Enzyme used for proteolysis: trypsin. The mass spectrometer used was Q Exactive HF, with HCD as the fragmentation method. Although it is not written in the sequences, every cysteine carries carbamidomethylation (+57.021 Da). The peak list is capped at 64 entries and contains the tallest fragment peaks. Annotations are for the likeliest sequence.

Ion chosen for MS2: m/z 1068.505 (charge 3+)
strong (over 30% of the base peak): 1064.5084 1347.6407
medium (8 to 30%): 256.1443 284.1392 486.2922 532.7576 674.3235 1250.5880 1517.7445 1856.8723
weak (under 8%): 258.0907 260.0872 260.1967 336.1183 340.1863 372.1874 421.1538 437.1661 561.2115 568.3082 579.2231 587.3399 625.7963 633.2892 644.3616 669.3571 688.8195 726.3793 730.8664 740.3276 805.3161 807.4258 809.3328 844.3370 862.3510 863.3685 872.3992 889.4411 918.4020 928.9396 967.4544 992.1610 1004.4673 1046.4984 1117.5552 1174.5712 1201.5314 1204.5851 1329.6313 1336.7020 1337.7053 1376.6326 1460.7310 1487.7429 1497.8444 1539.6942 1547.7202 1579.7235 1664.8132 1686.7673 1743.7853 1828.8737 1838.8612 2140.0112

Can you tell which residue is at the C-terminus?
That is lysine (K).

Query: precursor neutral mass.
3202.493 Da, found by subtracting 1.00728 from the m/z and multiplying the difference by 3.

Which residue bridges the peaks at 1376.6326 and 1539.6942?
It works out to 163.0616, which fits tyrosine (Y) (residue mass 163.0633).

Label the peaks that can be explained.
260.1967 (y2); 486.2922 (y4); 587.3399 (y5); 644.3616 (y6); 807.4258 (y7); 967.4544 (y8); 1064.5084 (y9); 532.7576 (y9 2+); 1250.5880 (y10); 625.7963 (y10 2+); 1347.6407 (y11); 674.3235 (y11 2+); 1460.7310 (y12); 730.8664 (y12 2+); 1517.7445 (y13); 1664.8132 (y14); 372.1874 (b4); 568.3082 (b6); 669.3571 (b7); 726.3793 (b8); 889.4411 (b9); 1004.4673 (b10); 1117.5552 (b11); 1204.5851 (b12); 1376.6326 (b14); 688.8195 (b14 2+); 1539.6942 (b15); 1686.7673 (b16); 1743.7853 (b17); 872.3992 (b17 2+); 1856.8723 (b18); 928.9396 (b18 2+); 2140.0112 (b20); 1046.4984 (y9-H2O); 1329.6313 (y11-H2O); 1838.8612 (b18-H2O); 1828.8737 (a18); 256.1443 (internal-PW-CO); 258.0907 (internal-PC); 260.0872 (internal-SGD); 284.1392 (internal-PW); 336.1183 (internal-GYD); 340.1863 (internal-PEL); 421.1538 (internal-PCY); 437.1661 (internal-TGYD); 579.2231 (internal-PCYGT); 633.2892 (internal-PVTGYD)

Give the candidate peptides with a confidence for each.
AGKDPVTGYDLSGDYFGLPWPCYGTPELK
Certainty: high, 99%
Could also be: n/a

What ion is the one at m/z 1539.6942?
At m/z 1539.6942 the ion is b15, which denotes the first 15 residues (AGKDPVTGYDLSGDY), charge 1+.

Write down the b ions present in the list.
b4, b6, b7, b8, b9, b10, b11, b12, b14, b15, b16, b17, b18 and b20.

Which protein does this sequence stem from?
Formate dehydrogenase alpha subunit (Fe4S4 domain) (fdhA1, Q0K7K8), residues 677 to 705.

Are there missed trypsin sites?
1, namely after K3.